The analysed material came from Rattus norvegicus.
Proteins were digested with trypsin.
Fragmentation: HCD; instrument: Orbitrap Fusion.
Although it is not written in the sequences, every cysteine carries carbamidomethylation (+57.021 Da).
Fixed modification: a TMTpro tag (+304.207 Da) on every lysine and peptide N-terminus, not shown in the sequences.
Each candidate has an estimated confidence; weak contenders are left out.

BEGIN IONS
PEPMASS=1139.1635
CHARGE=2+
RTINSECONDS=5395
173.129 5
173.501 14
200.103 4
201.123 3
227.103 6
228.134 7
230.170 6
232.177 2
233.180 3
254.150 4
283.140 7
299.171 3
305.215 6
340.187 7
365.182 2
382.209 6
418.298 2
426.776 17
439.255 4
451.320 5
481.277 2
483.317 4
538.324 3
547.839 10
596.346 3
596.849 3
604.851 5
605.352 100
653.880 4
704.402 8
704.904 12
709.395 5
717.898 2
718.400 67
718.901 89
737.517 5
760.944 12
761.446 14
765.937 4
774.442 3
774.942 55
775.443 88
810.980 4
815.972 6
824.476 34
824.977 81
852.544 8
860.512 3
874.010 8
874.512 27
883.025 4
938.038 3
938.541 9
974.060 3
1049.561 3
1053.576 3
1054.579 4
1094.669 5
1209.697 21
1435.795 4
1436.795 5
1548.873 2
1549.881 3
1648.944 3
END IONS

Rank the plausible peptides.
KDIEDPEIVVQATVL
ID confidence: very high

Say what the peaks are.
b7(2+) M+1: 718.901
b8(2+) M+1: 775.443
b7(2+): 718.400
b8(2+): 774.942
b9(2+): 824.476
b5: 1209.697
b2: 852.544
b10(2+): 874.010
int PEI: 340.187
whole tag: 305.215
b7-18(2+): 709.395
b4: 1094.669
b1: 737.517
b7 M+1: 1436.795
int PEIV: 439.255
b7: 1435.795
b8-18(2+): 765.937
b11(2+): 938.038
int VQA: 299.171
b8 M+1: 1549.881
int PEIVV: 538.324
b8: 1548.873

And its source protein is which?
Pyridoxal kinase (Pdxk, O35331), residues 298 to 312 (not unique: other genes encoding it, 1).

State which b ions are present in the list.
b1, b2, b4, b5, b7, b8, b9, b10 and b11.